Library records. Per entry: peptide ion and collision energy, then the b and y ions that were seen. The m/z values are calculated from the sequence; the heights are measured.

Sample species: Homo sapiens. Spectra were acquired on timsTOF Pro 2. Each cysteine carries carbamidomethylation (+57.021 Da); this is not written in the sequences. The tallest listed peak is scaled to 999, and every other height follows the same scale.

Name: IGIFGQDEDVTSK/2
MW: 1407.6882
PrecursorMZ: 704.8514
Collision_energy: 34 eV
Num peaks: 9
434.261 999 y4
549.288 471 y5
616.345 650 b6
678.330 414 y6
731.372 309 b7
793.357 406 y7
978.437 577 y9
1125.506 609 y10
1295.611 211 y12

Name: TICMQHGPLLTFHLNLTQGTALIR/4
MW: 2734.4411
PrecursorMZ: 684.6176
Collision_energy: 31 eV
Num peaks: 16
472.324 722 y4
573.372 476 y5
630.393 968 y6
742.423 853 y13++
758.452 938 y7
792.946 177 y14++
859.500 899 y8
882.440 868 b15++
938.982 999 b16++
954.557 584 y17++
983.068 184 y18++
989.505 838 b17++
1038.486 584 b9
1086.627 446 y10
1199.711 500 y11
1336.770 292 y12

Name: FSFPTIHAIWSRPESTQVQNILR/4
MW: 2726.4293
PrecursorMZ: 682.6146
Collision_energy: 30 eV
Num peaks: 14
382.176 779 b3
401.287 711 y3
515.330 961 y4
643.389 507 y5
693.361 598 b6
742.457 204 y6
857.455 719 y14++
870.516 507 y7
913.997 749 y15++
949.516 976 y16++
993.497 999 b17++
1014.541 719 b9
1018.045 575 y17++
1074.587 628 y18++

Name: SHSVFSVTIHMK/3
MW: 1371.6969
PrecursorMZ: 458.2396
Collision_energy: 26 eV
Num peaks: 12
225.098 763 b2
312.130 430 b3
411.199 309 b4
415.212 617 y3
481.760 731 y8++
528.296 593 y4
558.267 682 b5
629.344 772 y5
645.299 707 b6
728.412 292 y6
815.444 999 y7
962.513 731 y8

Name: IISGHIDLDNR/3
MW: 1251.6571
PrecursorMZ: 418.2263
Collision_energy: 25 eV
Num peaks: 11
289.162 631 y2
404.189 387 y3
441.725 999 y7++
508.288 412 b5
513.752 799 y9++
517.273 849 y4
570.294 649 y10++
632.300 524 y5
745.384 793 y6
882.443 225 y7
939.464 325 y8

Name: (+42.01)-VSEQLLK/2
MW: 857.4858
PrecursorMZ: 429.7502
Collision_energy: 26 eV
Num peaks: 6
260.197 876 y2
373.281 859 y3
486.219 517 b4
501.340 789 y4
630.382 999 y5
712.388 911 b6

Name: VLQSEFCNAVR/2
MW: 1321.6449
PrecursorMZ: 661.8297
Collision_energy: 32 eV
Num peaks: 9
341.218 504 b3
428.250 999 b4
557.293 504 b5
619.298 911 y5
704.361 707 b6
766.366 460 y6
895.409 875 y7
982.441 548 y8
1110.500 796 y9